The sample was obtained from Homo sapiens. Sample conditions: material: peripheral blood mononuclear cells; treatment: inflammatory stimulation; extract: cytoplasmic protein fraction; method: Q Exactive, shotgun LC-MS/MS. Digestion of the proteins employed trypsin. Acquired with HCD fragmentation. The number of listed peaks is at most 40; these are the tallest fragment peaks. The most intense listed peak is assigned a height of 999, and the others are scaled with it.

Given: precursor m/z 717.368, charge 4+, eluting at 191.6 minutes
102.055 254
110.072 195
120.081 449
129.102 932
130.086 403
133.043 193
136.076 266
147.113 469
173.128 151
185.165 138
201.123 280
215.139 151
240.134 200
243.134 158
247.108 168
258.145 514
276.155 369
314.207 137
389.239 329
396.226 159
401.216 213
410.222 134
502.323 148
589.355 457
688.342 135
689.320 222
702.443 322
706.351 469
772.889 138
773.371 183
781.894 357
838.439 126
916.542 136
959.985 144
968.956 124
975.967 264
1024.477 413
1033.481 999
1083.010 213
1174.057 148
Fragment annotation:
mz,ion
1033.481,b16^2
129.102,y1-H2O
258.145,y2-H2O
147.113,y1
706.351,b5
589.355,y5
1024.477,b16-H2O^2
130.086,y1-NH3
276.155,y2
781.894,b12^2
389.239,y3
702.443,y6
201.123,internal LS
136.076,Imm-Y
975.967,b15^2
102.055,a1
689.320,b16^3
1083.010,b17^2
401.216,b6-H2O^2
133.043,Imm-C(cam)
243.134,internal IE
173.128,internal LS-CO
215.139,internal IE-CO
1174.057,b19-H2O^2
502.323,y4
959.985,y16^2
772.889,b12-H2O^2
314.207,internal LSL
916.542,y8
688.342,b5-H2O
410.222,b6^2
838.439,b13^2
ID: EYREKIETELRDIC[+57.0215]N[+0.9840]DVLSLLEK, probability 0.99
Chemical formula: C123H204N32O44S; Backbone bonds with an ion: 13 of 22; From protein: 14-3-3 protein zeta/delta (YWHAZ, P63104); Location: 81-103; Protein's organism: Homo sapiens; Order not shown by the fragments: E1-K5, T8-D12, C14-N15